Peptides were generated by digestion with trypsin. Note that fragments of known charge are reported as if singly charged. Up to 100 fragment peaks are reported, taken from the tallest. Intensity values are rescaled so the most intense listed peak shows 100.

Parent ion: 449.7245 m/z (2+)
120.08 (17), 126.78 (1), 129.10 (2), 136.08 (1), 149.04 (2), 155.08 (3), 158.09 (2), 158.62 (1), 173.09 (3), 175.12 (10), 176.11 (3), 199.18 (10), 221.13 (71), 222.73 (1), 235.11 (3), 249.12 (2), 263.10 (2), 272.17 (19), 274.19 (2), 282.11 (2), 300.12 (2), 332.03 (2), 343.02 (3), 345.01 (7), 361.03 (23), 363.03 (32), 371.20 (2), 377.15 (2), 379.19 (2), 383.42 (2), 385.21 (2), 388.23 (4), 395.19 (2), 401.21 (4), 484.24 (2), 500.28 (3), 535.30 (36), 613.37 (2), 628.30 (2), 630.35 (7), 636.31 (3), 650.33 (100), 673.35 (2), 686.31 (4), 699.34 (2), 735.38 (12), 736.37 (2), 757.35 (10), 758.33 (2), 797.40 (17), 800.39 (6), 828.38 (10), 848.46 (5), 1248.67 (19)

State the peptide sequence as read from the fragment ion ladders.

Precursor neutral mass is 897.434 Da (m/z 449.7245, charge state 2+).

From a start of water plus a proton (19.018), the y ions read from the C-terminal end:
y1 175.12: +156.10 = R
y2 274.19: +99.07 = V
y3 388.23: +114.04 = N
y4 535.30: +147.07 = F
y5 650.33: +115.03 = D
y6 797.40: +147.07 = F
From the last y ion up to MH+: 101.04 = T

The peptide assignment is TFDFNVR, for which the calculated mass is 897.434 Da.

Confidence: 0.99
Explained peaks:
175.12	y1 +R
274.19	y2 +V
388.23	y3 +N
535.30	y4 +F
650.33	y5 +D
797.40	y6 +F
249.12	b2 +TF
158.09	y1-NH3
371.20	y3-NH3
221.13	a2
235.11	FD-CO internal
263.10	FD internal
120.08	imm F